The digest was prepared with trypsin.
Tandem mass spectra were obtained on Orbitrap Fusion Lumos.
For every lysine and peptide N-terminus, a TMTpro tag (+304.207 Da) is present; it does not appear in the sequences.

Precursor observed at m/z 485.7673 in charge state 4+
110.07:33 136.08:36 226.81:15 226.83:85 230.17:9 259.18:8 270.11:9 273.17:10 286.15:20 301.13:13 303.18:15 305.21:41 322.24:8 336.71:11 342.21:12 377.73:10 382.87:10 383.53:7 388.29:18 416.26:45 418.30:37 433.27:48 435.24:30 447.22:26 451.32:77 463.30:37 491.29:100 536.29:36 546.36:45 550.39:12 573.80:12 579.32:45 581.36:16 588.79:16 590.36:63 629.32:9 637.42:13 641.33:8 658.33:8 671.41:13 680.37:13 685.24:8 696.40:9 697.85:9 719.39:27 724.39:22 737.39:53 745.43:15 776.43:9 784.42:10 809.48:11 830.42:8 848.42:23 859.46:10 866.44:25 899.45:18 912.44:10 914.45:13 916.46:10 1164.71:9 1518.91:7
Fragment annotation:
y1	451.32
y2	550.39
y3	637.42
y6^2	536.29
y8^2	629.32
y9^2	697.85
b1	433.27
b2	546.36
b3^2	342.21
b4^2	377.73
b5^2	435.24
imm. H	110.07
tag ion	305.21
Candidate peptides: {"QLHADPWESVK with a sodium ion in place of a proton (+21.982 Da) (unlocalised)": 0.90}
Source protein: Small ribosomal subunit protein bS1 (rpsA, Q6MP05)
Species: Bdellovibrio bacteriovorus